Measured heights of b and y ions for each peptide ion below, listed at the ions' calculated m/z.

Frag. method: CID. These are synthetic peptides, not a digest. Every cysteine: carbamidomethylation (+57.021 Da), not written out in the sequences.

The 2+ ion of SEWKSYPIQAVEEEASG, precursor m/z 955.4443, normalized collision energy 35
363.15	3	y4
403.16	6	b3
492.19	6	y5
496.25	1	b8^2
531.26	6	b4
560.28	1	b9^2
595.80	2	b10^2
618.29	9	b5
621.24	21	y6
645.33	4	b11^2
709.85	4	b12^2
720.30	15	y7
754.37	4	y14^2
774.37	8	b13^2
781.35	91	b6
791.34	16	y8
838.89	22	b14^2
847.41	51	y15^2
874.41	68	b15^2
878.40	4	b7
911.93	3	y16^2
917.93	56	b16^2
919.40	43	y9
991.49	29	b8
1032.48	4	y10
1119.55	32	b9
1129.54	100	y11
1190.58	29	b10
1289.65	63	b11
1292.60	11	y12
1379.63	9	y13
1418.70	19	b12
1507.73	3	y14
1547.74	11	b13
1676.78	4	b14
1693.81	1	y15
1747.82	1	b15

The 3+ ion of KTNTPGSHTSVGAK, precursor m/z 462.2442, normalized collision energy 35
147.11	3	y1
187.62	3	y4^2
218.15	3	y2
230.15	5	b2
231.14	6	y5^2
271.65	1	b5^2
275.17	11	y3
300.16	6	b6^2
350.19	18	y7^2
374.24	4	y4
412.21	20	b8^2
422.22	7	y9^2
445.24	88	b4
461.27	2	y5
462.73	1	b9^2
470.75	19	y10^2
506.25	8	b10^2
521.27	24	y11^2
555.78	17	b11^2
562.32	38	y6
578.29	26	y12^2
584.29	14	b12^2
599.31	2	b6
619.81	74	b13^2
628.82	100	y13^2
686.35	10	b7
699.38	4	y7
786.41	2	y8
843.43	3	y9
940.48	17	y10
1041.53	1	y11

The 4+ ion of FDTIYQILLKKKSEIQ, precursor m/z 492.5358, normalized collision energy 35
147.08	6	y1
244.81	4	y6^3
260.16	2	y2
263.10	23	b2
287.51	1	y7^3
325.21	1	y8^3
362.90	7	y9^3
364.15	21	b3
389.20	3	y3
400.60	8	y10^3
430.76	1	y7^2
443.28	10	y11^3
476.24	9	y4
477.23	97	b4
487.31	4	y8^2
497.97	3	b12^3
535.33	100	y13^3
543.85	44	y9^2
569.01	54	y14^3
600.39	86	y10^2
604.33	2	y5
607.36	78	y15^3
607.69	78	b15^3
618.36	9	b10^2
640.30	20	b5
664.42	66	y11^2
682.40	2	b11^2
732.43	2	y6
745.95	30	y12^2
746.45	30	b12^2
768.36	19	b6
802.49	5	y13^2
854.49	3	b14^2
860.52	1	y7
881.44	5	b7
973.60	1	y8
994.52	1	b8
1107.61	1	b9
1235.70	1	b10

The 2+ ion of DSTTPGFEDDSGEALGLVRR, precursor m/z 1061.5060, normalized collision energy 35
304.11	1	b3
331.22	1	y2
405.16	1	b4
430.29	1	y3
502.21	1	b5
529.31	6	y10^2
543.37	1	y4
559.24	1	b6
586.82	6	y11^2
600.39	1	y5
644.34	2	y12^2
706.30	1	b7
713.48	1	y6
782.39	1	y14^2
784.52	5	y7
810.90	2	y15^2
835.35	1	b8
859.43	13	y16^2
909.95	1	y17^2
913.56	1	y8
950.37	2	b9
960.48	3	y18^2
970.58	1	y9
974.45	1	b19^2
1003.99	100	y19^2
1057.61	1	y10
1065.40	1	b10
1152.43	1	b11
1172.64	9	y11
1209.45	1	b12
1287.67	1	y12
1338.50	1	b13
1409.53	1	b14
1416.71	1	y13
1522.62	1	b15
1563.78	1	y14
1579.64	1	b16
1620.80	1	y15
1692.72	1	b17
1717.85	1	y16
1791.79	1	b18
1818.90	1	y17
1919.95	1	y18
1947.89	1	b19

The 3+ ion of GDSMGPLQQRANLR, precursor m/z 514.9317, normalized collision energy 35
173.06	1	b2
175.12	1	y1
237.15	4	y4^2
260.09	2	b3
288.20	1	y2
315.20	3	y5^2
379.23	3	y6^2
391.13	2	b4
402.25	1	y3
443.25	3	y7^2
448.15	2	b5
473.28	1	y4
499.80	1	y8^2
535.76	1	b10^2
545.20	1	b6
548.32	23	y9^2
571.27	1	b11^2
576.83	100	y10^2
628.30	1	b12^2
642.35	7	y11^2
658.29	41	b7
684.84	1	b13^2
685.87	11	y12^2
743.38	1	y13^2
757.44	1	y6
786.35	1	b8
885.50	1	y7
914.40	1	b9
1070.50	1	b10

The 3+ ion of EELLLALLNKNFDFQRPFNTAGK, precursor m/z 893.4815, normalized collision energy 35
259.09	2	b2
275.17	1	y3
319.17	1	y6^2
372.18	7	b3
376.22	2	y4
485.26	6	b4
490.26	3	y5
569.35	2	b10^2
583.31	28	y10^2
598.34	5	b5
626.37	5	b11^2
637.33	3	y6
640.82	4	y11^2
669.38	13	b6
714.36	11	y12^2
734.38	17	y7
771.38	23	y13^2
782.47	18	b7
830.95	10	b14^2
835.43	16	y14^2
892.45	1	y15^2
895.55	1	b8
948.99	46	y16^2
973.03	13	b16^2
1005.53	55	y17^2
1009.59	5	b9
1018.54	8	y9
1021.56	4	b17^2
1041.05	100	y18^2
1097.59	73	y19^2
1137.69	9	b10
1152.11	4	b19^2
1154.13	42	y20^2
1165.61	13	y10
1202.64	7	b20^2
1210.68	11	y21^2
1238.16	5	b21^2
1251.73	3	b11
1266.67	9	b22^2
1275.20	3	y22^2
1280.64	5	y11
1398.80	2	b12
1427.71	2	y12
1513.83	8	b13
1541.75	5	y13
1660.89	2	b14
1669.84	1	y14
1783.89	1	y15

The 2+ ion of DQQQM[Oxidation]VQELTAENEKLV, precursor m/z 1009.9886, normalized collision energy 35
359.27	9	y3
372.15	8	b3
452.24	1	y8^2
488.31	5	y4
500.21	6	b4
573.31	3	y10^2
602.35	30	y5
637.34	1	y11^2
647.25	14	b5
731.39	39	y6
746.31	29	b6
760.39	4	y13^2
802.43	57	y7
824.42	4	y14^2
874.37	34	b7
888.45	30	y15^2
894.91	26	b15^2
903.48	70	y8
951.45	100	b16^2
952.48	10	y16^2
1016.56	7	y9
1116.50	53	b9
1145.60	34	y10
1217.55	39	b10
1273.66	41	y11
1288.58	24	b11
1372.73	18	y12
1417.63	32	b12
1519.77	13	y13
1531.67	7	b13
1647.83	10	y14
1660.71	12	b14
1775.88	2	y15
1901.89	1	b16

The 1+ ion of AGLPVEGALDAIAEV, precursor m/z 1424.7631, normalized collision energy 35
431.25	1	y4
438.27	1	b5
502.29	1	y5
567.31	4	b6
617.31	1	y6
624.34	2	b7
695.37	3	b8
730.40	2	y7
801.44	1	y8
808.46	17	b9
858.46	3	y9
923.48	13	b10
987.50	3	y10
994.52	36	b11
1086.57	1	y11
1107.60	65	b12
1178.64	27	b13
1183.62	15	y12
1296.70	3	y13
1307.68	100	b14
1353.73	2	y14